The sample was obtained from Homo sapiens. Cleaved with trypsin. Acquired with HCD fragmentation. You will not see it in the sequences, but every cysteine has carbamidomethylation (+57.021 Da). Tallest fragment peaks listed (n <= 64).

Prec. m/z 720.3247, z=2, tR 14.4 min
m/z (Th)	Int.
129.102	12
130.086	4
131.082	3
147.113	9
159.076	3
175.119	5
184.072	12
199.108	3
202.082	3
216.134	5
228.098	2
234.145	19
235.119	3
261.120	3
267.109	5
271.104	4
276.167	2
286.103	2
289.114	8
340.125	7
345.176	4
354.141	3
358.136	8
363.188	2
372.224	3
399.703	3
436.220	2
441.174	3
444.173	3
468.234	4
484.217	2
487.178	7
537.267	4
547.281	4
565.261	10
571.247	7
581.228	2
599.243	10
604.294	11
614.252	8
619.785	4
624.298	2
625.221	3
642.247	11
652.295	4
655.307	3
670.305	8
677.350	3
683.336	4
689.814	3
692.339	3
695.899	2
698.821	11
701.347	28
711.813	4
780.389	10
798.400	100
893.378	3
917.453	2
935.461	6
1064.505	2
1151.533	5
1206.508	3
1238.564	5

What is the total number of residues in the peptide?
14 residues.

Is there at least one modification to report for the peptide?
Yes, it bears carbamylation on the N-terminus.

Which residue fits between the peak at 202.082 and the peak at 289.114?
The two peaks differ by 87.032; this matches serine (S), residue mass 87.032.

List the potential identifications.
(+43.01)-SASSEHPPGPSESK (confidence 99%)

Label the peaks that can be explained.
129.102: y1-H2O, 130.086: y1-NH3, 131.082: int(AS-CO), 147.113: y1, 159.076: int(AS), 184.072: b2-H2O, 202.082: b2, 216.134: y2-H2O, 234.145: y2, 235.119: int(HP), 261.120: a3, 267.109: int(EH), 271.104: b3-H2O, 289.114: b3, 345.176: y3-H2O, 354.141: int(SEH), 358.136: b4-H2O, 363.188: y3, 399.703: y8 2+, 436.220: int(PPGPS), 441.174: int(SSEH), 468.234: y9 2+, 487.178: b5-H2O, 565.261: int(PPGPSE), 604.294: y6, 614.252: a6, 619.785: y12 2+, 642.247: b6, 655.307: y13 2+, 683.336: y7-H2O, 701.347: y7, 711.813: p-NH3 2+, 780.389: y8-H2O, 798.400: y8, 893.378: b9, 917.453: y9-H2O, 935.461: y9, 1064.505: y10, 1151.533: y11, 1206.508: b12, 1238.564: y12

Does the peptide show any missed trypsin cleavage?
Zero missed sites.

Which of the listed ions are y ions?
y1, y2, y3, y6, y7, y8, y9, y10, y11, y12 and y13.